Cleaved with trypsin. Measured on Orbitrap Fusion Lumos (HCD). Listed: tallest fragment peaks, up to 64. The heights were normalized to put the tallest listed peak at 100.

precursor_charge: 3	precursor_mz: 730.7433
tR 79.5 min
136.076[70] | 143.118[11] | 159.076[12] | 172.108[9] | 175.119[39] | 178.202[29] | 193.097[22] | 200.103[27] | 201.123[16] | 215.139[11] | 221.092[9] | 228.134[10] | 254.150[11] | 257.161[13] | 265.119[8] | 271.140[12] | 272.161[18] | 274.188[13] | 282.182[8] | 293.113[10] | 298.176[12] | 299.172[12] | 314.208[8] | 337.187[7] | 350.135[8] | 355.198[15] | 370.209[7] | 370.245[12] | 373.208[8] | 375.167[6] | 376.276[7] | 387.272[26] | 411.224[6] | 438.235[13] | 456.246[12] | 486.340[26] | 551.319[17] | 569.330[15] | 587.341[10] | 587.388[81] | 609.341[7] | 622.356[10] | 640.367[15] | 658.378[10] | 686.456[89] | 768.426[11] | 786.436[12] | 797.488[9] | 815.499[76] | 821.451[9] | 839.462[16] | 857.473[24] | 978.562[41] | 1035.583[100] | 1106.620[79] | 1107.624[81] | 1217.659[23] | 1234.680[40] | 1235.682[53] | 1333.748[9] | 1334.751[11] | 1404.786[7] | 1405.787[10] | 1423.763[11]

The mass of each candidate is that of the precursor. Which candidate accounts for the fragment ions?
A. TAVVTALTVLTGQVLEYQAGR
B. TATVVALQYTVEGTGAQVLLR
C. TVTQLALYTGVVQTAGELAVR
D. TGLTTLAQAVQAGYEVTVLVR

The answer is D.

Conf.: 99%
Annotation:
mz,ion
1035.583,y9
686.456,y6
587.388,y5
1107.624,y10 M+1
1106.620,y10
815.499,y7
136.076,imm Y
1235.682,y11 M+1
978.562,y8
1234.680,y11
175.119,y1
200.103,internal-AQ
486.340,y4
387.272,y3
857.473,b9
1217.659,y11-NH3
193.097,internal-GY-CO
272.161,b3
201.123,internal-VT
839.462,b9-H2O
640.367,b7-H2O
569.330,b6-H2O
355.198,b4-H2O
257.161,y2-NH3
274.188,y2
299.172,internal-QAV
456.246,b5-H2O
786.436,b8
159.076,b2
370.245,y3-NH3
271.140,internal-AQA
1334.751,y12 M+1
215.139,internal-LT
254.150,b3-H2O
768.426,b8-H2O
658.378,b7
228.134,internal-VQ
587.341,b6
293.113,internal-YE
1405.787,y13 M+1
221.092,internal-GY
172.108,internal-AQ-CO
1333.748,y12
797.488,y7-H2O
314.208,internal-TVL
373.208,b4
265.119,internal-YE-CO
350.135,internal-GYE
1404.786,y13
370.209,internal-AQAV